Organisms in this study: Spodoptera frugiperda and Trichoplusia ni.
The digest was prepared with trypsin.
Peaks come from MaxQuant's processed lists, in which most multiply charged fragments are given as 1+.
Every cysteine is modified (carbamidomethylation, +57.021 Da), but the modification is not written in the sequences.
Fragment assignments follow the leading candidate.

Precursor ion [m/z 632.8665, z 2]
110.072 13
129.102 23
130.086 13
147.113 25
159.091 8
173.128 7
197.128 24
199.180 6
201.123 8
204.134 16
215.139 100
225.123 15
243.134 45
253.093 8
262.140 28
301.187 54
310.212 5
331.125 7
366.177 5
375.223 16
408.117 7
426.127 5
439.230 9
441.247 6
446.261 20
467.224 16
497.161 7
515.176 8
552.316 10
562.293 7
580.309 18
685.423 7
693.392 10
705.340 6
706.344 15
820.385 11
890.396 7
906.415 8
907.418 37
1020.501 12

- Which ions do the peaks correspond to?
  y(1) 147.11 | y(2) 204.13 | y(3) 301.19 | y(7) 685.42 | b(2) 215.14 | b(4) 467.22 | b(5) 580.31 | b(6) 693.39 | y(1)-H2O 129.10 | y(1)-NH3 130.09 | y(5)-H2O 441.25 | b(2)-H2O 197.13 | b(5)-H2O 562.29 | a(4) 439.23 | a(5) 552.32 | int(DH) 253.09 | int(DHI) 366.18 | H immonium 110.07

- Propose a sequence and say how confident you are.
  LTDHIIIGTPGK (almost certain)

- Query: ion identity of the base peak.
  The ion observed at m/z 215.139 is b(2). It represents the first 2 residues (LT), charge 1+.

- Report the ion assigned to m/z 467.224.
  It is b(4) at m/z 467.224: the first 4 residues (LTDH), charge 1+.

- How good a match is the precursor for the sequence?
  With a calculated m/z of 632.8666, the error comes to -0.2 ppm.

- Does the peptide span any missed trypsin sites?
  Missed cleavages: none.